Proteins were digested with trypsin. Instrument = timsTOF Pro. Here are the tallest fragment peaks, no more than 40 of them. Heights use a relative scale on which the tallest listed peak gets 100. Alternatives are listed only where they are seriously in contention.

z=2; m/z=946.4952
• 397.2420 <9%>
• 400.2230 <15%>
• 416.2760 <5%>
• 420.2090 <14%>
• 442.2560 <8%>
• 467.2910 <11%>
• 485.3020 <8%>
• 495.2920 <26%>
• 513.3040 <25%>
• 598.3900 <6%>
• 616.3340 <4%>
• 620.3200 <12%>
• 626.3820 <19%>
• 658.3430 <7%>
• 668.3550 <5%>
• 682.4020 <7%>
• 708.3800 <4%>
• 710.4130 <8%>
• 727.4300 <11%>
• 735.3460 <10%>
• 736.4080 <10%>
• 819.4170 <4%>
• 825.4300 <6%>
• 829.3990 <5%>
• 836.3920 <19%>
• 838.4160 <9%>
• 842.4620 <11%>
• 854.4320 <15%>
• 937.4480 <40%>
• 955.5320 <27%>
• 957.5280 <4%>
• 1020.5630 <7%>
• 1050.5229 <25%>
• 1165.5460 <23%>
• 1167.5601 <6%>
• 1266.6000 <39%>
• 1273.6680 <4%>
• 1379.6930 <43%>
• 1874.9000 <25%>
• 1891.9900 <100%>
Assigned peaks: [(420.2090, "y4"), (620.3200, "y6"), (735.3460, "y7"), (836.3920, "y8"), (937.4480, "y9"), (1050.5229, "y10"), (1165.5460, "y11"), (1266.6000, "y12"), (1379.6930, "y13"), (854.4320, "y17^2+"), (400.2230, "b5"), (513.3040, "b6"), (626.3820, "b7"), (727.4300, "b8"), (842.4620, "b9"), (955.5320, "b10"), (495.2920, "b6-18"), (485.3020, "a6"), (598.3900, "a7")]
Proposed sequence: ALAGSLLTDITTDSLGTDK - very high
Chemical formula: C80H138N20O32 | Calculated mass: 1890.9786 Da | Precursor mass error: -1.5 ppm | Matched intensity: 61% | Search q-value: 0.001 | Measured neutral mass: 1890.976 Da | Termini: one end was not made by the enzyme